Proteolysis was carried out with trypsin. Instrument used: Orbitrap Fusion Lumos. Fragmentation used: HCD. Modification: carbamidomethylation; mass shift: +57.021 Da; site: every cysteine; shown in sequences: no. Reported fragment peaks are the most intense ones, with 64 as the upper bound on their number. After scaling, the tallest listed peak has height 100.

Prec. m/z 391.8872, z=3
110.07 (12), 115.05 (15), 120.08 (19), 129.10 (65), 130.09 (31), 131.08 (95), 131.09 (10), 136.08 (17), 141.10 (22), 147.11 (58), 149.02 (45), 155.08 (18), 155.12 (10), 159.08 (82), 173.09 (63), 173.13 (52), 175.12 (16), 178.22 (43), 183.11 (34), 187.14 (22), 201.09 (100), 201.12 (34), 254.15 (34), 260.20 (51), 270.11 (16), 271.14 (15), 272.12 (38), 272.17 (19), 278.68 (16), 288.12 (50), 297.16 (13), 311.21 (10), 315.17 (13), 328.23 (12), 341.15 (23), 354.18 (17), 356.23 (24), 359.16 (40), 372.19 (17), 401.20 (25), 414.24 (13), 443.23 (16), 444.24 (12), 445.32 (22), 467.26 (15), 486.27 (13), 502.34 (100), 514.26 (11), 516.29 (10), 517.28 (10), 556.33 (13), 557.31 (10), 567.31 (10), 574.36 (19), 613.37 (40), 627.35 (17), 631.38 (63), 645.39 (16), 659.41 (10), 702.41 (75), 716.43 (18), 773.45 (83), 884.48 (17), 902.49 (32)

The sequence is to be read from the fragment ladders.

Charge 3+ and m/z 391.8872 put the neutral mass of the precursor at 1172.640 Da.

We read the y series from the C-terminus, starting from water plus a proton (19.018):
y1 147.11: +128.09 = K
y2 260.20: +113.09 = L/I
y? 502.34: +242.14 = a gap that fits E + L/I, or K + N (order open)
y? 631.38: +129.04 = E
y? 702.41: +71.03 = A
y? 773.45: +71.04 = A
y? 902.49: +129.04 = E
The whole peptide (MH+) lies 271.16 above the last y ion, matching unidentified residues

b ions in order from the N-terminus, measured from a proton (1.007):
b2 201.12: +200.11 = a gap that fits L/I + S, or T + V (order open)
b4 401.20: +200.08 = a gap that fits A + E (order open)

Joining the ladders at b 201.12 and y 902.49: 71.04 = A

These singly charged ions give only part of the sequence: {200.11}AEAAE{242.14}LK. Read L as L or I.

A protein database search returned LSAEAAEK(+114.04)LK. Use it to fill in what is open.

LS accounts for the 200.11 gap (calc. 200.116).
K(+114.04) accounts for the 242.14 gap (calc. 242.138).
Calculated mass 1172.640 Da; observed 1172.640 Da.

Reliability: very strong, 99%
Peak labels: {"y3": 502.34, "y6": 773.45, "y5": 702.41, "y1-H2O": 129.10, "y4": 631.38, "y1": 147.11, "a2": 173.13, "y2": 260.20, "internal-SAE": 288.12, "y4-H2O": 613.37, "internal-SAEA": 359.16, "internal-AEA": 272.12, "b2": 201.12, "b2-H2O": 183.11, "b3-H2O": 254.15, "y7": 902.49, "y1-NH3": 130.09, "b4": 401.20, "y7-H2O": 884.48, "internal-AEK(+114.04)": 443.23, "internal-SAE-H2O": 270.11, "internal-AAEK(+114.04)": 514.26}